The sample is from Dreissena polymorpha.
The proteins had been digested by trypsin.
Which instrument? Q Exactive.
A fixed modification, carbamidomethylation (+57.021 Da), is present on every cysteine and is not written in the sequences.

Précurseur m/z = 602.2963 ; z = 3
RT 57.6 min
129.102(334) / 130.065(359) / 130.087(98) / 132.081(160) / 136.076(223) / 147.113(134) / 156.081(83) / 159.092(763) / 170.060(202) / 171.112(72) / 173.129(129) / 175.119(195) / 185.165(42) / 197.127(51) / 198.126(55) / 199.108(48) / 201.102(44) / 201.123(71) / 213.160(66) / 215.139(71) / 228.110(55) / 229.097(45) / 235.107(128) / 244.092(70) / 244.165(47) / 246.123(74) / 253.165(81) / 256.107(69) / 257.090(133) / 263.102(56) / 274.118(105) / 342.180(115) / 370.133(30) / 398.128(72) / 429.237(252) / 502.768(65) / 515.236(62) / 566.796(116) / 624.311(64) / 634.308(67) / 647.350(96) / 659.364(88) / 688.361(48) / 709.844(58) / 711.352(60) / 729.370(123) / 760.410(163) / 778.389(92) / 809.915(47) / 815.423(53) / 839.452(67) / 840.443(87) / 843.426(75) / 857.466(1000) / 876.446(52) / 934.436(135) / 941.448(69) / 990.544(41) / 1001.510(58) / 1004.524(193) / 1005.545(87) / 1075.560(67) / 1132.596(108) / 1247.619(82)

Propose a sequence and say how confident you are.
WSLGNN[Deamidated]GAFPTCRPVK
Confidence in the match: near certain
Not ruled out: n/a

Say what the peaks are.
y1: 147.113
y5: 659.364
y6: 760.410
y7: 857.466
y7 2+: 429.237
y8: 1004.524
y8 2+: 502.768
y9: 1075.560
y10: 1132.596
y10 2+: 566.796
y11: 1247.619
y11 2+: 624.311
y13 2+: 709.844
b2: 274.118
y1-H2O: 129.102
y1-NH3: 130.087
y7-H2O: 839.452
y7-NH3: 840.443
b2-H2O: 256.107
a2: 246.123
int. LG: 171.112
int. SL-CO: 173.129
int. PV: 197.127
int. PT: 199.108
int. SL: 201.123
int. N[Deamidated]GA: 244.092
int. PTCR: 515.236
imm. W: 159.092